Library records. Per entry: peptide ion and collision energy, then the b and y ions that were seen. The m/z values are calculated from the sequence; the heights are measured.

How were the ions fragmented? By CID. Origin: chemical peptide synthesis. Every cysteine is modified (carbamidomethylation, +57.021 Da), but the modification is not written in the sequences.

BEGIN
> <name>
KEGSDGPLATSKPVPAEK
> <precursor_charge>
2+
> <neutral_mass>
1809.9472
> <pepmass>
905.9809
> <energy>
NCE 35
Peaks
258.145:2 "b2",
276.155:2 "y2",
315.166:1 "b3",
347.193:3 "y3",
428.214:2 "b9^2+",
444.245:73 "y4",
514.293:1 "y10^2+",
517.225:58 "b5",
543.314:1 "y5",
574.247:3 "b6",
619.361:3 "y12^2+",
634.828:2 "b13^2+",
640.366:41 "y6",
647.872:12 "y13^2+",
671.299:1 "b7",
684.362:2 "b14^2+",
705.385:2 "y14^2+",
732.888:1 "b15^2+",
748.901:2 "y15^2+",
768.461:16 "y7",
777.412:29 "y16^2+",
784.384:15 "b8",
832.928:45 "b17^2+",
841.933:58 "y17^2+",
855.493:42 "y8",
956.541:42 "y9",
1027.578:20 "y10",
1043.500:8 "b11",
1140.662:3 "y11",
1171.595:36 "b12",
1237.715:12 "y12",
1294.737:100 "y13",
1367.717:77 "b14",
1409.763:5 "y14",
1496.796:1 "y15",
1535.806:3 "b16",
1553.817:5 "y16"
END

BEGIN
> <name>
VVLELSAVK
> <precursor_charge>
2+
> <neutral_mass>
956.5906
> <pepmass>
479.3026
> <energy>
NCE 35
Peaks
199.144:24 "b2",
312.228:4 "b3",
317.218:2 "y3",
380.234:8 "y7^2+",
404.250:5 "y4",
429.768:1 "y8^2+",
441.271:4 "b4",
517.334:6 "y5",
554.355:3 "b5",
641.387:1 "b6",
646.377:12 "y6",
759.461:100 "y7",
811.492:6 "b8",
858.529:2 "y8"
END

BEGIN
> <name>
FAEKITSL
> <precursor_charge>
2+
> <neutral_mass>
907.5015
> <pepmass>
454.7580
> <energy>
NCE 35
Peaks
132.102:4 "y1",
219.113:48 "b2",
320.182:6 "y3",
348.155:8 "b3",
381.224:1 "y7^2+",
389.211:10 "b7^2+",
433.266:11 "y4",
476.250:3 "b4",
561.361:13 "y5",
589.334:10 "b5",
690.403:100 "y6",
761.440:13 "y7",
777.414:19 "b7"
END

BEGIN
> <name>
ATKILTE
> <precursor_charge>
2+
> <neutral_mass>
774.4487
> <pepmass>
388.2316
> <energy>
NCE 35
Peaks
148.060:29 "y1",
173.092:33 "b2",
249.108:67 "y2",
301.187:6 "b3",
302.189:1 "y5^2+",
314.705:7 "b6^2+",
352.713:6 "y6^2+",
362.192:9 "y3",
414.271:8 "b4",
475.276:11 "y4",
527.355:67 "b5",
603.371:100 "y5",
628.403:48 "b6",
704.419:11 "y6"
END

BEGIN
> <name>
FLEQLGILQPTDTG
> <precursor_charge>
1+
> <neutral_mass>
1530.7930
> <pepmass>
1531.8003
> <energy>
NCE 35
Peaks
490.214:8 "y5",
518.261:2 "b4",
618.273:10 "y6",
631.345:4 "b5",
688.366:3 "b6",
731.357:8 "y7",
801.451:33 "b7",
844.441:3 "y8",
901.463:13 "y9",
914.535:38 "b8",
1014.547:10 "y10",
1042.593:100 "b9",
1139.646:2 "b10",
1142.605:5 "y11",
1240.694:7 "b11",
1271.648:6 "y12",
1355.721:13 "b12",
1456.768:21 "b13"
END

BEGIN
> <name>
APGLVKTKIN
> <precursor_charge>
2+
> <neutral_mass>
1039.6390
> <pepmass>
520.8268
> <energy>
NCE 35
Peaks
169.097:4 "b2",
226.119:11 "b3",
246.145:7 "y2",
339.203:23 "b4",
374.240:7 "y3",
398.258:7 "b8^2+",
408.271:9 "y7^2+",
436.782:49 "y8^2+",
438.271:30 "b5",
454.800:100 "b9^2+",
475.287:21 "y4",
485.308:72 "y9^2+",
566.366:9 "b6",
603.382:42 "y5",
667.414:5 "b7",
702.451:56 "y6",
795.509:21 "b8",
815.535:5 "y7",
872.556:21 "y8",
908.593:28 "b9"
END

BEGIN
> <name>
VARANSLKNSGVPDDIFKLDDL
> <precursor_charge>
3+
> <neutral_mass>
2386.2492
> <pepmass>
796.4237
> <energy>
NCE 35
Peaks
247.129:1 "y2",
327.214:5 "b3",
398.251:3 "b4",
420.756:4 "b8^2+",
475.240:2 "y4",
477.778:10 "b9^2+",
489.761:2 "y8^2+",
512.294:10 "b5",
521.294:8 "b10^2+",
547.274:2 "y9^2+",
549.804:1 "b11^2+",
595.801:15 "y10^2+",
599.326:40 "b6",
603.335:9 "y5",
645.335:4 "y11^2+",
647.865:2 "b13^2+",
673.846:4 "y12^2+",
705.378:17 "b14^2+",
712.410:53 "b7",
717.362:3 "y13^2+",
750.403:13 "y6",
762.892:25 "b15^2+",
774.383:11 "y14^2+",
819.434:8 "b16^2+",
838.430:4 "y15^2+",
840.505:20 "b8",
863.487:9 "y7",
892.968:15 "b17^2+",
894.973:1 "y16^2+",
938.489:3 "y17^2+",
954.548:4 "b9",
957.016:16 "b18^2+",
978.514:10 "y8",
995.510:3 "y18^2+",
1013.558:7 "b19^2+",
1031.029:4 "y19^2+",
1041.580:2 "b10",
1071.071:7 "b20^2+",
1093.541:7 "y9",
1098.601:5 "b11",
1128.585:3 "b21^2+",
1190.594:100 "y10",
1197.670:17 "b12",
1289.662:3 "y11",
1346.684:3 "y12",
1433.716:4 "y13",
1547.759:2 "y14"
END

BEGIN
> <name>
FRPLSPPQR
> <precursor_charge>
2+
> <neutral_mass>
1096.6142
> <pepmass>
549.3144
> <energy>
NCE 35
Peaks
175.119:4 "y1",
304.177:32 "b2",
349.703:2 "b6^2+",
398.229:6 "b7^2+",
462.259:1 "b8^2+",
475.780:3 "y8^2+",
497.283:12 "y4",
514.314:3 "b4",
584.315:10 "y5",
601.346:12 "b5",
697.399:2 "y6",
794.452:100 "y7",
795.451:42 "b7",
923.510:11 "b8"
END

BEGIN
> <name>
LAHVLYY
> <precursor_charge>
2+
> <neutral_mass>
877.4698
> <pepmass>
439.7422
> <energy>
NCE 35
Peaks
182.081:47 "y1",
322.187:2 "b3",
345.145:26 "y2",
349.205:3 "b6^2+",
421.256:6 "b4",
458.229:1 "y3",
534.340:30 "b5",
697.403:100 "b6"
END

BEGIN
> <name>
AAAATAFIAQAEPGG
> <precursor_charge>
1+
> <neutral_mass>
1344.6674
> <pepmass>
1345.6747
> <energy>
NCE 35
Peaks
558.252:7 "y6",
604.309:7 "b7",
629.289:7 "y7",
717.393:26 "b8",
742.373:4 "y8",
788.430:22 "b9",
889.441:2 "y9",
916.489:26 "b10",
987.526:46 "b11",
1061.526:4 "y11",
1116.568:100 "b12",
1203.600:4 "y13"
END

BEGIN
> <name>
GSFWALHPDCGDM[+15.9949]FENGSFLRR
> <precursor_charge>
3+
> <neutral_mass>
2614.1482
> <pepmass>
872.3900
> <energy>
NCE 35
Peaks
425.238:6 "y7^2+",
478.208:2 "b4",
506.238:1 "b9^2+",
549.246:7 "b5",
563.294:1 "y9^2+",
591.373:2 "y4",
614.764:1 "b11^2+",
636.811:23 "y10^2+",
662.330:8 "b6",
672.277:2 "b12^2+",
678.405:1 "y5",
694.325:2 "y11^2+",
722.836:2 "y12^2+",
745.795:2 "b13^2+",
799.389:36 "b7",
802.851:35 "y13^2+",
819.329:3 "b14^2+",
849.469:7 "y7",
860.364:16 "y14^2+",
896.441:1 "b8",
908.891:100 "y15^2+",
969.383:7 "b17^2+",
977.420:62 "y16^2+",
978.512:23 "y8",
1011.468:7 "b9",
1012.899:6 "b18^2+",
1033.962:15 "y17^2+",
1069.481:27 "y18^2+",
1142.975:1 "b20^2+",
1162.520:9 "y19^2+",
1171.499:2 "b10",
1236.055:1 "y20^2+",
1272.615:2 "y10",
1343.547:7 "b12"
END

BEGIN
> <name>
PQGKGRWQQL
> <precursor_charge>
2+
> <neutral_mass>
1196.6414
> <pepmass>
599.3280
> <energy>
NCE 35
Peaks
226.119:15 "b2",
260.160:4 "y2",
283.140:5 "b3",
365.703:2 "y5^2+",
394.214:2 "y6^2+",
411.235:7 "b4",
458.262:2 "y7^2+",
468.257:5 "b5",
469.751:9 "b8^2+",
486.772:7 "y8^2+",
533.781:100 "b9^2+",
550.802:18 "y9^2+",
574.298:4 "y4",
624.358:6 "b6",
730.399:3 "y5",
787.421:29 "y6",
810.437:5 "b7",
915.516:7 "y7",
938.495:14 "b8",
972.537:52 "y8",
1100.596:1 "y9"
END

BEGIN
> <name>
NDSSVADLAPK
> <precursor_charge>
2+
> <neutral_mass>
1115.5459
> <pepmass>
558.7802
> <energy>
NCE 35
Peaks
230.077:44 "b2",
244.166:43 "y2",
272.160:2 "y5^2+",
315.203:37 "y3",
317.109:13 "b3",
404.141:9 "b4",
428.287:11 "y4",
444.245:3 "y9^2+",
501.759:6 "y10^2+",
503.210:18 "b5",
543.314:32 "y5",
574.247:7 "b6",
614.351:100 "y6",
689.274:5 "b7",
713.419:44 "y7",
800.451:51 "y8",
802.358:21 "b8",
873.395:41 "b9",
887.483:86 "y9",
970.448:2 "b10",
1002.510:2 "y10"
END